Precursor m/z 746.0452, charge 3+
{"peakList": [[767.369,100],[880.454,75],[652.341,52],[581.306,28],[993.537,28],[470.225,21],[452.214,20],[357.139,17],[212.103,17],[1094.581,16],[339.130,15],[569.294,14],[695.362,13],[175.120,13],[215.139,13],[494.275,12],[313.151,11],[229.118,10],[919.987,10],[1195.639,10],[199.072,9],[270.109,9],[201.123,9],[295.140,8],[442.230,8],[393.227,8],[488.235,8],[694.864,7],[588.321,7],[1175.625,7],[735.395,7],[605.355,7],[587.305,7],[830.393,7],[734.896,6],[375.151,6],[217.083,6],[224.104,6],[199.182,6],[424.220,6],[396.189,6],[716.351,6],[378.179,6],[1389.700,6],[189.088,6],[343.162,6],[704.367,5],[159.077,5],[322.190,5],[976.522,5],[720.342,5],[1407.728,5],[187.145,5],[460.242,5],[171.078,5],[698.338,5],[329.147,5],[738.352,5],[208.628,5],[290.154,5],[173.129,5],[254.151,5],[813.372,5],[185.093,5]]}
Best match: ESASLVENPNTTLIDASTAFR
How sure: very high, 99%
Other possibilities: none in contention
Elemental formula: C95H154N26O36; Backbone bonds with an ion: 17 of 20; From protein: N-acetyl-gamma-glutamyl-phosphate reductase (argC, A0A1B4PN71); Protein positions: 65-85; Observed mass: 2235.114 Da; Residues the ladder does not order: E1-S2, A3-S4, P9-N10
Matched peaks: 175.120 (y1); 322.190 (y2); 393.227 (y3); 494.275 (y4); 581.306 (y5); 652.341 (y6); 767.369 (y7); 880.454 (y8); 993.537 (y9); 1094.581 (y10); 1195.639 (y11); 217.083 (b2); 375.151 (b4); 488.235 (b5); 587.305 (b6); 716.351 (b7); 830.393 (b8); 976.522 (y9-NH3); 1389.700 (y13-NH3); 694.864 (y13-H2O++); 695.362 (y13-NH3++); 199.072 (b2-H2O); 270.109 (b3-H2O); 357.139 (b4-H2O); 470.225 (b5-H2O); 569.294 (b6-H2O); 698.338 (b7-H2O); 813.372 (b8-NH3); 189.088 (a2); 460.242 (a5); 159.077 (internal SA); 173.129 (internal SL-CO); 187.145 (internal TL-CO); 201.123 (internal SL); 212.103 (internal NP); 215.139 (internal TL); 229.118 (internal VE); 295.140 (internal PNT-H2O); 313.151 (internal PNT); 343.162 (internal VEN)

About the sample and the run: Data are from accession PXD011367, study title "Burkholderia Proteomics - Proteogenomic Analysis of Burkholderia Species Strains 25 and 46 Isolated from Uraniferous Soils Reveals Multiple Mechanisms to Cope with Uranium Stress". Taxon: Burkholderia sp. H5.7(2011). Two Burkholderia strains isolated from uranium-contaminated soil were grown in microcosms with or without uranyl nitrate to study how they cope with uranium stress. Cell proteomes from treated and untreated cultures at day 1, the time of maximum uranium depletion, were compared by label-free shotgun proteomics alongside genome sequencing. Recorded for this sample: strain: SRS-46; genome: SAMN08567954; material: cells; treatment: untreated (no uranium); dose: 0 µM uranium; time: 1 day; medium: 4 M medium with 0.04% yeast extract. The digestion used trypsin. MS/MS acquired on Q Exactive.